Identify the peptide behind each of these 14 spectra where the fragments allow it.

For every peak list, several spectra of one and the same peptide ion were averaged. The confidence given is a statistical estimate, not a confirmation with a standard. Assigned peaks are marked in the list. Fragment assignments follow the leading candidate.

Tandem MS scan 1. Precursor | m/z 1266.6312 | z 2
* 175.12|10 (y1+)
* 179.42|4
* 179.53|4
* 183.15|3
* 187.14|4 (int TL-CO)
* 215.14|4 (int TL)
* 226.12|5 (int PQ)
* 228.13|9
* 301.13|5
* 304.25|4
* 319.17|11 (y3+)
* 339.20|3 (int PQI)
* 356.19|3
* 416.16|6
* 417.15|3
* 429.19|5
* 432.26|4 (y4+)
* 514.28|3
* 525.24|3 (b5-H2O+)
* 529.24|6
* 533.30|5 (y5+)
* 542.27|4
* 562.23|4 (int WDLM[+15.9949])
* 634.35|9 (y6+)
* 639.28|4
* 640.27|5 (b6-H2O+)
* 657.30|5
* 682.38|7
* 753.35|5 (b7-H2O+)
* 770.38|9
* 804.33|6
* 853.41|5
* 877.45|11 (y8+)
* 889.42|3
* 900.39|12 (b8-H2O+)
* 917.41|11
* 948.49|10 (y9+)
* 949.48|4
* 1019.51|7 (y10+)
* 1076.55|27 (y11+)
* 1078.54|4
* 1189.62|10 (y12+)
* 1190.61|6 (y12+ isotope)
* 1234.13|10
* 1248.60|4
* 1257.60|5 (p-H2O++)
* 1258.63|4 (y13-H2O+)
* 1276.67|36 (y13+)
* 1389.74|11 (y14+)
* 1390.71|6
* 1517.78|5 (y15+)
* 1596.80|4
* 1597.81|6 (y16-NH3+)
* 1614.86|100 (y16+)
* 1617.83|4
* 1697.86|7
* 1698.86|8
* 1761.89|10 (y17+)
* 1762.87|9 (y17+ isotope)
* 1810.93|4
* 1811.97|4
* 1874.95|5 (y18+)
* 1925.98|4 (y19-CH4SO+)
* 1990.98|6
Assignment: GAIN[+0.9840]WDLM[+15.9949]PQISIGAAGWTTLGSR
Match confidence: possible
Not ruled out: GAINWDLM[+15.9949]PQ[+0.9840]ISIGAAGWTTLGSR (possible)

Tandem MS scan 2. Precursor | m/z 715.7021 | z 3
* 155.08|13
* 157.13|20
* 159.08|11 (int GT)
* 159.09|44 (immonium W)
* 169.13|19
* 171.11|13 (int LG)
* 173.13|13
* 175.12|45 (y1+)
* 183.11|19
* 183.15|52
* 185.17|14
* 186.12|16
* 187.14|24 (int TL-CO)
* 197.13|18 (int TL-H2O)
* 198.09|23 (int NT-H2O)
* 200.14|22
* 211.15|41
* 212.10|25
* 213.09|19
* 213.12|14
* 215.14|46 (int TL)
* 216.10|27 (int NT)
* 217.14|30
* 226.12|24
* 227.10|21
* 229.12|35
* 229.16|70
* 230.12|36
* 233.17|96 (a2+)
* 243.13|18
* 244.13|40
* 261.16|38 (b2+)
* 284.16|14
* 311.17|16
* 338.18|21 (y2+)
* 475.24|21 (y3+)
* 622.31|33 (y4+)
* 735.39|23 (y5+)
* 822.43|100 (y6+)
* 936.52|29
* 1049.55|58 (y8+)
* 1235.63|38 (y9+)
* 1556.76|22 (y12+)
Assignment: FLNTLGTYWNISLFHYR
Match confidence: confident
Explained intensity: 53%

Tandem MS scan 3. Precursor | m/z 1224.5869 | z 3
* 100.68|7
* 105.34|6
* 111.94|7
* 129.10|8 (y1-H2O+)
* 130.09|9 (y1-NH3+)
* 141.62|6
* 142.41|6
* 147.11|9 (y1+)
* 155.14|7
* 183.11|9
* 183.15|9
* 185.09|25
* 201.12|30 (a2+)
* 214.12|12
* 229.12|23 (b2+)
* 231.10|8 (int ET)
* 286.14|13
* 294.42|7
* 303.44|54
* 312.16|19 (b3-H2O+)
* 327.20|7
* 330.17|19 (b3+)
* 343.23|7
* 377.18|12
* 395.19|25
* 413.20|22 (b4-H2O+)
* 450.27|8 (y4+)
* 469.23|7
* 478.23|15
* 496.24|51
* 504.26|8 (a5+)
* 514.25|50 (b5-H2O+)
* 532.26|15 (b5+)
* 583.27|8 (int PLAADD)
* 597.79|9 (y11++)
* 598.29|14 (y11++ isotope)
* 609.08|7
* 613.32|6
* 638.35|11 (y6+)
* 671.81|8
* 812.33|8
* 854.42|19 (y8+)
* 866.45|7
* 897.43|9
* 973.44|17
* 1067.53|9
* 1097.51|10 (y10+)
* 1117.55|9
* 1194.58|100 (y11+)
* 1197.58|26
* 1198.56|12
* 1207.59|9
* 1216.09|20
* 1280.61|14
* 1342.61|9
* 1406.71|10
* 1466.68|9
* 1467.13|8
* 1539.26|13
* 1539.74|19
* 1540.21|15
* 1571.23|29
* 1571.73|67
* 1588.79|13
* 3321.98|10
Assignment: EVTTTPLAADDWKGLEPIYETM[+15.9949]PGWSESTFGVK
Match confidence: probable
Explained intensity: 38%

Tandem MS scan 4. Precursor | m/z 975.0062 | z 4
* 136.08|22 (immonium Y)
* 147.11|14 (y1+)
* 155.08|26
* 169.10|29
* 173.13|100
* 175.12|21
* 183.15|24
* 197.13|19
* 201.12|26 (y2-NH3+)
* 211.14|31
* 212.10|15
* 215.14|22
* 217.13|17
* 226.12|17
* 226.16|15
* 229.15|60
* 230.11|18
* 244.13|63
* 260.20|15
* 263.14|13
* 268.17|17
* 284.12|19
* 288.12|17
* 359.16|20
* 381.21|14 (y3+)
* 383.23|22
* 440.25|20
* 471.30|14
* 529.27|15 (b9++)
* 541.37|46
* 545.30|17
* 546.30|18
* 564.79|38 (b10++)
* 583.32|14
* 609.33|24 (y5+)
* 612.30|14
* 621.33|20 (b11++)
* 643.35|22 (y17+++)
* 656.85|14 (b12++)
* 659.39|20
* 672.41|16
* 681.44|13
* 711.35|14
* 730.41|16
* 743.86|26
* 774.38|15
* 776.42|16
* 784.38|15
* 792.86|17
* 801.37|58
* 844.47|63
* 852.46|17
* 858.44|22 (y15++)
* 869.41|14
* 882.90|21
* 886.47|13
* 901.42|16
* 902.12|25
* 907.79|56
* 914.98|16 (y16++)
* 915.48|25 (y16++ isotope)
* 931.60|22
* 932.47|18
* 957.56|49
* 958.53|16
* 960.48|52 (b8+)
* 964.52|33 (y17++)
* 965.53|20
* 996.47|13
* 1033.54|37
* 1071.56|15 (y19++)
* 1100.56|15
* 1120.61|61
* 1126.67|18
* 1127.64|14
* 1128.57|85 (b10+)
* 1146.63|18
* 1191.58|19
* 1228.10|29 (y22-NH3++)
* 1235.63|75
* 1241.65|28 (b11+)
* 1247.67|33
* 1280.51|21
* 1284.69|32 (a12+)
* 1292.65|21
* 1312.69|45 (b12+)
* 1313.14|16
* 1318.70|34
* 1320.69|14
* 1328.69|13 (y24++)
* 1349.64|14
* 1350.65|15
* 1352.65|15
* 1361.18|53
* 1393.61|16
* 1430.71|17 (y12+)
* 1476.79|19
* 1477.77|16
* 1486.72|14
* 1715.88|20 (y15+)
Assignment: FETERPSLPAIALNTDN[+0.9840]VVLTAIANDRLHDEVYAK
Match confidence: likely
Not ruled out: FETERPSLPAIALN[+0.9840]TDNVVLTAIANDRLHDEVYAK (unlikely)

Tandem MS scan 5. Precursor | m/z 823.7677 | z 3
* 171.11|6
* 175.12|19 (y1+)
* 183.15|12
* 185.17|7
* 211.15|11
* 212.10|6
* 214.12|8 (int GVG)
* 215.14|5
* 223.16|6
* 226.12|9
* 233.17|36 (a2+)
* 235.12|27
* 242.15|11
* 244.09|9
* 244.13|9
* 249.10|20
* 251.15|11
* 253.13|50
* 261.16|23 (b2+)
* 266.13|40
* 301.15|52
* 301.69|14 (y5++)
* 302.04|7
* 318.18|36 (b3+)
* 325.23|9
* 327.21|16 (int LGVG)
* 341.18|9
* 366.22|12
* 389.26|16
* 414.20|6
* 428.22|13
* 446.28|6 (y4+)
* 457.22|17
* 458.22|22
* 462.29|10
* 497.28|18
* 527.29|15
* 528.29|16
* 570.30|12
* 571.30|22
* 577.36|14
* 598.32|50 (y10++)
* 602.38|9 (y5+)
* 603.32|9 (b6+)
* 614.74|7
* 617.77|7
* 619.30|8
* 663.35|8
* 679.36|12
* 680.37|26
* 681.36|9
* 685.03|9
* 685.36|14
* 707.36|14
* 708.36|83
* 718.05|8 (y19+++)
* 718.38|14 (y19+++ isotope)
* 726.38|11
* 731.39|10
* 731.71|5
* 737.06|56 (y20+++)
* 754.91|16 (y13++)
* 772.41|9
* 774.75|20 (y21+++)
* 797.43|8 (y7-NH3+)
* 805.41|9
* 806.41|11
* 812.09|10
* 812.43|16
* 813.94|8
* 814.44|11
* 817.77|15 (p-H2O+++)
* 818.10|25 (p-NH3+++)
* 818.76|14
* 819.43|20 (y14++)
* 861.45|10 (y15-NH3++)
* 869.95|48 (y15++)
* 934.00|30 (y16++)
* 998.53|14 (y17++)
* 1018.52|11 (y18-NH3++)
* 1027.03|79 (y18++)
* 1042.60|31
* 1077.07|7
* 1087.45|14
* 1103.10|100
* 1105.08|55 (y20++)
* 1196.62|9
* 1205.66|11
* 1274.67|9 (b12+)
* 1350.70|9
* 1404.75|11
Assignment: FLGVGEKTEALEPFHPDRIASR
Match confidence: confident
Explained intensity: 40%

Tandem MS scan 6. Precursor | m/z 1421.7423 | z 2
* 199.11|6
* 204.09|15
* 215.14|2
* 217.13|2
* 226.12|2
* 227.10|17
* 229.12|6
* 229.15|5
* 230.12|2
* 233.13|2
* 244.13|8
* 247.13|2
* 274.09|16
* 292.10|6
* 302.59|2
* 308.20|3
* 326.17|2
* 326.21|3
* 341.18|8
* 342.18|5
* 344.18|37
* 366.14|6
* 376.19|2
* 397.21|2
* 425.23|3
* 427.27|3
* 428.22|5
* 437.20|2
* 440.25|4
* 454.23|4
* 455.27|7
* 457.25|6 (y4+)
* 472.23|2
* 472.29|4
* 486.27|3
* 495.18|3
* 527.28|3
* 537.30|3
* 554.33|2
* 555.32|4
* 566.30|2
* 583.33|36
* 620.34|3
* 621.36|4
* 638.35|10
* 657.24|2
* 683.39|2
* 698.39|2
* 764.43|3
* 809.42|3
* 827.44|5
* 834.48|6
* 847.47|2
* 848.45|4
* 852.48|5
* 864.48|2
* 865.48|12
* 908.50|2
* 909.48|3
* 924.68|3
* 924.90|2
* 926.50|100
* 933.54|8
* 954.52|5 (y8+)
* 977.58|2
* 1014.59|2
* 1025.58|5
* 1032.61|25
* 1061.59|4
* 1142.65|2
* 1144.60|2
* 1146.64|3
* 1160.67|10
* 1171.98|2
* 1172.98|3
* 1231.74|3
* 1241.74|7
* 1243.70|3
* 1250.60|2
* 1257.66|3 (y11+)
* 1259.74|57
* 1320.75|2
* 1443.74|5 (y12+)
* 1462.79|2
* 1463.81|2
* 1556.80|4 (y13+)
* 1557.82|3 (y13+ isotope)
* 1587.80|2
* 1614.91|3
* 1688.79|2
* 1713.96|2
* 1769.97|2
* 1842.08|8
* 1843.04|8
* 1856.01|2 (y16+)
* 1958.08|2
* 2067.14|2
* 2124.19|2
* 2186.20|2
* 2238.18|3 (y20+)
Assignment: FGVSN[+0.9840]VN[+0.9840]GPISLVIWTTTPWTLPANR
Match confidence: probable
Explained intensity: 5%

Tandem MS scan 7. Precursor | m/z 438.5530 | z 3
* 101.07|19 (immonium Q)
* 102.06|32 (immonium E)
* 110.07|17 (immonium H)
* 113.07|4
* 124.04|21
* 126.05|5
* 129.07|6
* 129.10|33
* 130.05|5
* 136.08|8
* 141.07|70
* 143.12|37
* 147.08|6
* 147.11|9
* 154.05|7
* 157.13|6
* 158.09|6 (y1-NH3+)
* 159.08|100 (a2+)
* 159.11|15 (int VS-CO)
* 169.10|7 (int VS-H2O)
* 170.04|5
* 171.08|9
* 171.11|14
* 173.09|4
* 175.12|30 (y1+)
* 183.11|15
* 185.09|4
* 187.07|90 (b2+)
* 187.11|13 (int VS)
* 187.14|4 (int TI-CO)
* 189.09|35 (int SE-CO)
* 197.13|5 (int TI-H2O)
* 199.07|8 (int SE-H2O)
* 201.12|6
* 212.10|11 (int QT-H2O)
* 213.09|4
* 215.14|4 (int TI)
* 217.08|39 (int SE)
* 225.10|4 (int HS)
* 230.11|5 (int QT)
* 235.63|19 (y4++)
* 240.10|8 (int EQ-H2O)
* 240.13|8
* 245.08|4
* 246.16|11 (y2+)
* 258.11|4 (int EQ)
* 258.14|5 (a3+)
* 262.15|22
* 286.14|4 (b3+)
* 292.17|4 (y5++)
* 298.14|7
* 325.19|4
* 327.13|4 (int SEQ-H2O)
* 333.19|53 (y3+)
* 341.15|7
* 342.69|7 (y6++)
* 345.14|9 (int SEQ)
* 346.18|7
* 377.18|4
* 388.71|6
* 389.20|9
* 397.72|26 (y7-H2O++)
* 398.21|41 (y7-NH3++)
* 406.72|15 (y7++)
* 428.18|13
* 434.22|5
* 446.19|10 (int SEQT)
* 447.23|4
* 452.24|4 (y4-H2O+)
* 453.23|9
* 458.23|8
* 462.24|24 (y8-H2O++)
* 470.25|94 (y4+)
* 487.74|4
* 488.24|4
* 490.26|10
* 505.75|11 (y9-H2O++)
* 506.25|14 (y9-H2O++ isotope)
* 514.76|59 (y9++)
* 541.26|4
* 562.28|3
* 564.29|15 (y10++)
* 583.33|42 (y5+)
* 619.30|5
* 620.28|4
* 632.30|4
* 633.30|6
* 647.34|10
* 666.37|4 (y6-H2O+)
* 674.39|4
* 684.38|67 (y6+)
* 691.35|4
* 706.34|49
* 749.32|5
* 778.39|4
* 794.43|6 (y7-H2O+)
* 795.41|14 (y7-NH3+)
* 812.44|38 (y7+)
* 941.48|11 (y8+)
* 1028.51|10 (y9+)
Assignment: GEVSEQTIHSAR
Match confidence: confident
Explained intensity: 68%

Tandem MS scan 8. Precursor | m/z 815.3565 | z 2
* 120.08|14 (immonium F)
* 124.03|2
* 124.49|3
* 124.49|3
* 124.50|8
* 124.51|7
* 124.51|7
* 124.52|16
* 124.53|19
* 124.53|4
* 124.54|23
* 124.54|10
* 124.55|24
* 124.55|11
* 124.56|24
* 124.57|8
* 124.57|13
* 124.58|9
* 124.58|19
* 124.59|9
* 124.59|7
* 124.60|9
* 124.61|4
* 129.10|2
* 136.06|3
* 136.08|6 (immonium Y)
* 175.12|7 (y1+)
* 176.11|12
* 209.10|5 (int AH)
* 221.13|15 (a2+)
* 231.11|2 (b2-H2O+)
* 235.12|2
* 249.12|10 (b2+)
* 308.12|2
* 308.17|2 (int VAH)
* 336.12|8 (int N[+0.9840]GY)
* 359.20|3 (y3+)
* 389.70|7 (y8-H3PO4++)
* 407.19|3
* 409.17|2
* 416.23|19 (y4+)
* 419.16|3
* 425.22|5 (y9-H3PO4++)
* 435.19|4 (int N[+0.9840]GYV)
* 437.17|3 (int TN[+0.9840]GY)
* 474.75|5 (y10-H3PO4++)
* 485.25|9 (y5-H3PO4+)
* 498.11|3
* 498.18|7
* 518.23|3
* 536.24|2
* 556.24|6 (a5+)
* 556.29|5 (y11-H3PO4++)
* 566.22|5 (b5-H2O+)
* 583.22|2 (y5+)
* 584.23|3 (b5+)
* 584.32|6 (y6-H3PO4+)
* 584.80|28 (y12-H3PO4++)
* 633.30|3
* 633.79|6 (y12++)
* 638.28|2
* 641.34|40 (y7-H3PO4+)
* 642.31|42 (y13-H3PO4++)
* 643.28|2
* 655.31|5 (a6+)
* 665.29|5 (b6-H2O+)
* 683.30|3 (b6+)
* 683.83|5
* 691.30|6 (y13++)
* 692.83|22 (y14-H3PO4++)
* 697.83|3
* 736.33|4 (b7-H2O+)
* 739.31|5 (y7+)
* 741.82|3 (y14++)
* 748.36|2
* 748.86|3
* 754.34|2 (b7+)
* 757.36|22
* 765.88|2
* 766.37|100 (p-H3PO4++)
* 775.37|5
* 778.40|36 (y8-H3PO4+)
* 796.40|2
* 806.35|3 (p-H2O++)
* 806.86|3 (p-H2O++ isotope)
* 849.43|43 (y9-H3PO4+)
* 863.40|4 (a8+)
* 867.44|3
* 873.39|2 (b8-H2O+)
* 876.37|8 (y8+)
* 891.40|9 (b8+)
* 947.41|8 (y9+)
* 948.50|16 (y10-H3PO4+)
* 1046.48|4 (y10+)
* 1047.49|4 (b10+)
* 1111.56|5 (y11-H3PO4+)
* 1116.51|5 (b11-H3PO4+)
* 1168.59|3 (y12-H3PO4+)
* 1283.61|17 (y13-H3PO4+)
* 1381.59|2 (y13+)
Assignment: FTN[+0.9840]GYVAHGVS[+79.9663]GPSR
Match confidence: confident
Explained intensity: 64%

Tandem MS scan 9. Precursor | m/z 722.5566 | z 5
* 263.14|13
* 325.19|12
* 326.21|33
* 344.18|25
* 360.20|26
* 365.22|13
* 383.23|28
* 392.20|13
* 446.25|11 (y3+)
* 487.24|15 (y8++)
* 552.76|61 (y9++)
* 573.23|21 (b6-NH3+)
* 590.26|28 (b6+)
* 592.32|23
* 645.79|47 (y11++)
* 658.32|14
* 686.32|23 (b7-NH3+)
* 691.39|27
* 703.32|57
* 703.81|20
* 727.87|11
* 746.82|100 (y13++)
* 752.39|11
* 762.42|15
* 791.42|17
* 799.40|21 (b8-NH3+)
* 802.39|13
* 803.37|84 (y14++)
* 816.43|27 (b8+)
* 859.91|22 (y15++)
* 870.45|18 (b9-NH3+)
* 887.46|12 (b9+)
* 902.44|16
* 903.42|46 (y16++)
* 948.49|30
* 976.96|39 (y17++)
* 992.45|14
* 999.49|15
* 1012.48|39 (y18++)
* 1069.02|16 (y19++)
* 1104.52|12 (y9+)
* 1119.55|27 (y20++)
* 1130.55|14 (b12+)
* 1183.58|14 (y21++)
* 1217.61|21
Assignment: FGEANAILAGDALQTLAFSILSDADMPEVSDRDR
Match confidence: confident
Explained intensity: 60%

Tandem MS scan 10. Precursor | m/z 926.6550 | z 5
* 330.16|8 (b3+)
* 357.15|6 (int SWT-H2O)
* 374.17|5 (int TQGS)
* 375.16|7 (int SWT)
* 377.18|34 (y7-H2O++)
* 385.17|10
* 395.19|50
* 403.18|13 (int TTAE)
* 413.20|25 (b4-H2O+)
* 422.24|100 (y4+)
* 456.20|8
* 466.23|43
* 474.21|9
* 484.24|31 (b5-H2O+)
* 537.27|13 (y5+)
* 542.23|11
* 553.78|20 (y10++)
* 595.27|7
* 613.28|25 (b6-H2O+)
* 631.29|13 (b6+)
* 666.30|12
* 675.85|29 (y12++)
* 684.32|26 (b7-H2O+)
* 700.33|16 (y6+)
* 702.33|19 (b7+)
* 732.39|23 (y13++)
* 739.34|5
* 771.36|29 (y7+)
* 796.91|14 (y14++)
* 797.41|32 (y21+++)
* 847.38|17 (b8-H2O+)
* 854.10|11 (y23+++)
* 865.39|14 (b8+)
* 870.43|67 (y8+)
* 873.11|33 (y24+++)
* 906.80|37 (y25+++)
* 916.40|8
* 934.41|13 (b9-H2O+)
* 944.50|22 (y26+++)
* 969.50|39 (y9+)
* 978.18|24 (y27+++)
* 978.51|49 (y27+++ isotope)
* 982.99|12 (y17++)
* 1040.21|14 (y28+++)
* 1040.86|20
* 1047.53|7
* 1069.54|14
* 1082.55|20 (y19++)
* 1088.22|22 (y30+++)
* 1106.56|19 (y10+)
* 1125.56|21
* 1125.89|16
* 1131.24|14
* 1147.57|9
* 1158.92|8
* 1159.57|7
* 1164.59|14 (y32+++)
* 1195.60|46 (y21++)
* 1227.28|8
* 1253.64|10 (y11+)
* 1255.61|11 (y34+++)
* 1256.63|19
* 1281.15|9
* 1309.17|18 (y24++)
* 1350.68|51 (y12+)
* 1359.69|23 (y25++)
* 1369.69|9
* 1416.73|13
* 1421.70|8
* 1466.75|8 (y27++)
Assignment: EVTTAEAYSWTQGSWTLTGGLPEAKKEDELPFHVVAYDFGAK
Match confidence: confident
Explained intensity: 76%

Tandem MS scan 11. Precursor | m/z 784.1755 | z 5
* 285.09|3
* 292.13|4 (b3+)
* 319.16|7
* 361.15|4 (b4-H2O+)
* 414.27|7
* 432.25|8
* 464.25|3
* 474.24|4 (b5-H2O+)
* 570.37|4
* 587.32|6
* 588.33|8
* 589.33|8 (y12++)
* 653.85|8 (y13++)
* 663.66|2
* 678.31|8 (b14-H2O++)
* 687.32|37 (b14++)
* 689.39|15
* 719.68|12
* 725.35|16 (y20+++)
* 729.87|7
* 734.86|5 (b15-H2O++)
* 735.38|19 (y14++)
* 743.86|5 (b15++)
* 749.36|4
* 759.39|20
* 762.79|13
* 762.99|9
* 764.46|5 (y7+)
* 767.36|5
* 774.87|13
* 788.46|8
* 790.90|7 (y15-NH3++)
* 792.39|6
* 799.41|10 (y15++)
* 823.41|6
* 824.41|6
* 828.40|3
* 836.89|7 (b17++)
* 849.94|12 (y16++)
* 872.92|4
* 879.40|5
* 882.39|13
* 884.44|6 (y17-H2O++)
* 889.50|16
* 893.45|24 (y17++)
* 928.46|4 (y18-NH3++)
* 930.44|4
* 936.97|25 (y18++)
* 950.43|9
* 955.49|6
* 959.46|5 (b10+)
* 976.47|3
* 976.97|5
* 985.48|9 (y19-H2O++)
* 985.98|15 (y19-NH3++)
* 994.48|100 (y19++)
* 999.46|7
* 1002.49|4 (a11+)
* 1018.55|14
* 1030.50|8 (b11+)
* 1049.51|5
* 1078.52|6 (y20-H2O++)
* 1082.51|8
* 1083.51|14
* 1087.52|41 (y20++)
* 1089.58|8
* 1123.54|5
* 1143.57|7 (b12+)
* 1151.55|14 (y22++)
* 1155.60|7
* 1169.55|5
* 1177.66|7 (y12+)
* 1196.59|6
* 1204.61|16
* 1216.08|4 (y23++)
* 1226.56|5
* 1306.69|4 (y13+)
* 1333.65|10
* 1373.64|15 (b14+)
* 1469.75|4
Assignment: FGSSISGSHVAIDDIEGAWN[+0.9840]SSTQYEGGNKGHRPAVKG
Match confidence: probable
Explained intensity: 56%

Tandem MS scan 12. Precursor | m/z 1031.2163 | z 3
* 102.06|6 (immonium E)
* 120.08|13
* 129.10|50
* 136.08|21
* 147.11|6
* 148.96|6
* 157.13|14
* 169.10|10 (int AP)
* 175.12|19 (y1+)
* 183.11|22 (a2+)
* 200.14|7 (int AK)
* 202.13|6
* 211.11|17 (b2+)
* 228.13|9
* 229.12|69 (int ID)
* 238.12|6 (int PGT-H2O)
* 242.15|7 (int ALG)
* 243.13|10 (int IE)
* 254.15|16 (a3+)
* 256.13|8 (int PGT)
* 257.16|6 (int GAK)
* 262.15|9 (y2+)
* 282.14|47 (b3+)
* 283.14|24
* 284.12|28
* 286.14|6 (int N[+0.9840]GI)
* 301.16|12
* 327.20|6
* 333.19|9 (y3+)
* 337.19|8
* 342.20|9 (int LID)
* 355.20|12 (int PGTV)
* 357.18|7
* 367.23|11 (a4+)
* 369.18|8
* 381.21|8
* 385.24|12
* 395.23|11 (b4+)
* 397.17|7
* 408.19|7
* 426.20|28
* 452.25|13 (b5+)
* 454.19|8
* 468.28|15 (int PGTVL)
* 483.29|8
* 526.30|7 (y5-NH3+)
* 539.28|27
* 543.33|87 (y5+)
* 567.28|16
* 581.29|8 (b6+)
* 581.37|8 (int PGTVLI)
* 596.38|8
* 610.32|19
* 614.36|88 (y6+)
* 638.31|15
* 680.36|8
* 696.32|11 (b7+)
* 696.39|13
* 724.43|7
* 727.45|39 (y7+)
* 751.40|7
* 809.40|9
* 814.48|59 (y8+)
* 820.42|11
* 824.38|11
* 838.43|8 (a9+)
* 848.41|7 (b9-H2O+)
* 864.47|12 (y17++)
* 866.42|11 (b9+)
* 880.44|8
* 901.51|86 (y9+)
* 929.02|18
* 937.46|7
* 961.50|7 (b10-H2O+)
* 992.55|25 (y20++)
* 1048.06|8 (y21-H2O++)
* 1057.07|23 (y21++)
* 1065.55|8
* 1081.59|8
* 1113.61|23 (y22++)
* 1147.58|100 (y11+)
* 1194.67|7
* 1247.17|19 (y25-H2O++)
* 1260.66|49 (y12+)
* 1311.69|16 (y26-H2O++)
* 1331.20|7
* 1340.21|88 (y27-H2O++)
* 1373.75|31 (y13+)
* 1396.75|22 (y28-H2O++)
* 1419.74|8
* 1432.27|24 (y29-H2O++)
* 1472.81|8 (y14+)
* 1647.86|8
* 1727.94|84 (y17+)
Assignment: E[-18.0106]VALGEN[+0.9840]GIIEGAKPGTVLIDMSSIAPLASR
Match confidence: confident
Explained intensity: 71%

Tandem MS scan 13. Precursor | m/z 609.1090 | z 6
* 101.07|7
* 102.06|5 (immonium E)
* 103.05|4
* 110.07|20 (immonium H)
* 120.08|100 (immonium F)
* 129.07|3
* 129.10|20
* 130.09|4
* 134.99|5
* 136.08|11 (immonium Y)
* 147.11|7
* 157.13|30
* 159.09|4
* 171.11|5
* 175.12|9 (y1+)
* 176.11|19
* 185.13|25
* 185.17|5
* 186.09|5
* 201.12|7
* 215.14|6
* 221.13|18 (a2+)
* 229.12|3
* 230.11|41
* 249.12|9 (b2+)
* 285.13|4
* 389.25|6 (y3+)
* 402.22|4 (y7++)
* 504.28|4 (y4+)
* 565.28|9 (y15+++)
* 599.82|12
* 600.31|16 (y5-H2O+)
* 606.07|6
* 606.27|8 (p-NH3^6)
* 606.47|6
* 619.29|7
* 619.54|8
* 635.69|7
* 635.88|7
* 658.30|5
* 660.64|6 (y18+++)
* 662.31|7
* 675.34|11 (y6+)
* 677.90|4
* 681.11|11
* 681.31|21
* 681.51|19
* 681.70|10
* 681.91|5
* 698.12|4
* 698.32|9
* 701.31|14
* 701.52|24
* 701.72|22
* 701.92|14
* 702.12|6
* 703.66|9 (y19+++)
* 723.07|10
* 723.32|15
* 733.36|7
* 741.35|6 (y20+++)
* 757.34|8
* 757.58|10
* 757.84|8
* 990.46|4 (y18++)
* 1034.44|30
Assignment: FTDIFHGADGDDHIEGNDGNDRLYGDKGNDTLR
Match confidence: probable
Explained intensity: 33%

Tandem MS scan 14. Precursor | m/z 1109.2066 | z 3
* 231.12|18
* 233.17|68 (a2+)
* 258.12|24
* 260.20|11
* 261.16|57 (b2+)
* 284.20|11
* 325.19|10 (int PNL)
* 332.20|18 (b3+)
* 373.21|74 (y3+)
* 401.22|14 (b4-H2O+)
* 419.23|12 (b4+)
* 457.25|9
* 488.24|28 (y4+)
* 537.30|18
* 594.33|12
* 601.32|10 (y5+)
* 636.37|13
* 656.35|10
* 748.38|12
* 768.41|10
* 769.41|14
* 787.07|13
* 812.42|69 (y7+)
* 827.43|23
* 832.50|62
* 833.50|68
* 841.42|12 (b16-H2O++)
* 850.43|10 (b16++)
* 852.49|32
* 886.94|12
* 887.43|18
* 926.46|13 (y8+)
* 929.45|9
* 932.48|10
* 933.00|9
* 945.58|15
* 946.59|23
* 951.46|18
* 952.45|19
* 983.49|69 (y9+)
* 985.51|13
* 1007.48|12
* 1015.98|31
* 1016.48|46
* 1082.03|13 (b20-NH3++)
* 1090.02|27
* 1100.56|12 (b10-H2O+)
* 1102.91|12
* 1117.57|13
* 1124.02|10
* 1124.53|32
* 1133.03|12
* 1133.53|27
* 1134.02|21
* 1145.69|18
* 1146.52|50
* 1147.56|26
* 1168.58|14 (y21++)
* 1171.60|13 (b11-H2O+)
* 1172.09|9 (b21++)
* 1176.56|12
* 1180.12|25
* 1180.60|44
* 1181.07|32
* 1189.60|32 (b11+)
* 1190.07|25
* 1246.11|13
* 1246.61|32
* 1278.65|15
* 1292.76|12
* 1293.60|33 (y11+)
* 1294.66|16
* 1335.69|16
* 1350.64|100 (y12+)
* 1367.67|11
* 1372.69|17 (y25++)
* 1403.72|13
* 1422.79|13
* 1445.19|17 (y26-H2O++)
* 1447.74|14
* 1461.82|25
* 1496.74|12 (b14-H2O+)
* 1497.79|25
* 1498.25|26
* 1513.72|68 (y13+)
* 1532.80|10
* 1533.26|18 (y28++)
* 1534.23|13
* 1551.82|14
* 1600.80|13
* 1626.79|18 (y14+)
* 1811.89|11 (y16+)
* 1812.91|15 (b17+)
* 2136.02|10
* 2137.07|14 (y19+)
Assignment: FIASYGTSYKAPN[+0.9840]LGQLYGFYGNPNLDPEK
Match confidence: confident
Explained intensity: 41%

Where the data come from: Derived from Escherichia coli. Fragmented using HCD.